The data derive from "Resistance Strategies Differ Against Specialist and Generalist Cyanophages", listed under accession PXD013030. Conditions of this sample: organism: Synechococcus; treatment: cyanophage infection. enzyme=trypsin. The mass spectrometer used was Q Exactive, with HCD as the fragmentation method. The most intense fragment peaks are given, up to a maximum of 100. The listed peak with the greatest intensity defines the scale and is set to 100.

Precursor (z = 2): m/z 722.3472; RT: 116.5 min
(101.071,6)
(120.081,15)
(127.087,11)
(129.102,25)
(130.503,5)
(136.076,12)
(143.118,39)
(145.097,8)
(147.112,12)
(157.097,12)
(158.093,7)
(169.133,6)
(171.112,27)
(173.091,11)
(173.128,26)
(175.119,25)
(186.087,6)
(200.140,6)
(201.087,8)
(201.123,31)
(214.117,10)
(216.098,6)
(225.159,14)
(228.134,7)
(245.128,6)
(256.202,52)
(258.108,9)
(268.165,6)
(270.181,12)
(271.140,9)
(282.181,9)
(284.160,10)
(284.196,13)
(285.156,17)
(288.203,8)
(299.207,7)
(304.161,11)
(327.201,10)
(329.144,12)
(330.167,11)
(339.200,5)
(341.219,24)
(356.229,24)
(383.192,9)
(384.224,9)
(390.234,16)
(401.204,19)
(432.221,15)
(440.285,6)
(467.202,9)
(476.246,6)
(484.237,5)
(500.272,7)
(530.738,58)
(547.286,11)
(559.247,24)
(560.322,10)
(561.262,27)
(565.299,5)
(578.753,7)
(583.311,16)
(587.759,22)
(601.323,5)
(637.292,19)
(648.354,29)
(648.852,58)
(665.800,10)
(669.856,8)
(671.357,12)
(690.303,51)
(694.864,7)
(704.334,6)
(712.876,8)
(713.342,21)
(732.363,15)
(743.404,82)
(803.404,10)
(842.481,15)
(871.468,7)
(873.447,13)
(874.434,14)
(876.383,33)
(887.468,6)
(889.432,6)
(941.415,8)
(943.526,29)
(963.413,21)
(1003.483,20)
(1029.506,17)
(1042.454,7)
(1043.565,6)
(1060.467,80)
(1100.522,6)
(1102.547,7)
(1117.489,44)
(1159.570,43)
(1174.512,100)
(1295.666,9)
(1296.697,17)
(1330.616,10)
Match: LGVGGPSWEEQER 99%
Theoretical neutral mass: 1442.6790 Da
Precursor mass error: +0.6 ppm
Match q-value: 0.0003
Residues whose order the peaks leave open: none
Interpreted peaks:
175.119,y_1
304.161,y_2
432.221,y_3
561.262,y_4
690.303,y_5
876.383,y_6
963.413,y_7
1060.467,y_8
530.738,y_8++
1117.489,y_9
559.247,y_9++
1174.512,y_10
587.759,y_10++
637.292,y_11++
665.800,y_12++
171.112,b_2
270.181,b_3
327.201,b_4
384.224,b_5
158.093,y_1-NH3
1042.454,y_8-H2O
578.753,y_10-H2O++
143.118,a_2
299.207,a_4
356.229,a_5
713.342,precursor-H2O++
214.117,internal GVG
271.140,internal GVGG
101.071,Imm-Q